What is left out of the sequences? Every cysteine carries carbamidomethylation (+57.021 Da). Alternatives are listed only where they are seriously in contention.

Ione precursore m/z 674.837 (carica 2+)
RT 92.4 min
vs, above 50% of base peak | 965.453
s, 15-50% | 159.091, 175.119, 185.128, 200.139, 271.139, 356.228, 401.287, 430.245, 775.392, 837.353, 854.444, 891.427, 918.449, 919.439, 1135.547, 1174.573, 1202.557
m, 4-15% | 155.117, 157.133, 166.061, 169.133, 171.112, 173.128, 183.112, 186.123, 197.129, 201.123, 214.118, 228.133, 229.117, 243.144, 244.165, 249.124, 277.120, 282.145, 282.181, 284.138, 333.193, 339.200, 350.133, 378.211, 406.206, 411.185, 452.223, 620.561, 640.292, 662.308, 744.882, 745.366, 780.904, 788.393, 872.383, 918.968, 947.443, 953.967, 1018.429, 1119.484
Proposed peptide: GGVGLPVEGMPWK, carrying a sodium ion in place of a proton (+21.982 Da) at an undetermined site
Reliability: 90%
Precursor neutral mass: 1347.659 Da
Peaks accounted for: 965.453 -> y8; 919.439 -> b10; 430.245 -> y3; 1174.573 -> a12; 271.139 -> b4; 1135.547 -> y10; 159.091 -> W immonium; 1202.557 -> b12; 214.118 -> b3; 788.393 -> b9; 333.193 -> y2; 947.443 -> y8-H2O; 243.144 -> a4; 186.123 -> a3

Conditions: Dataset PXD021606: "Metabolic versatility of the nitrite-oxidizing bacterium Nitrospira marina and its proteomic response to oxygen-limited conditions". Sampled organism(s): Nitrospira marina Nb-295. The sample: strain: Nb-295; material: cells. The digesting enzyme was trypsin. Spectra from Q Exactive.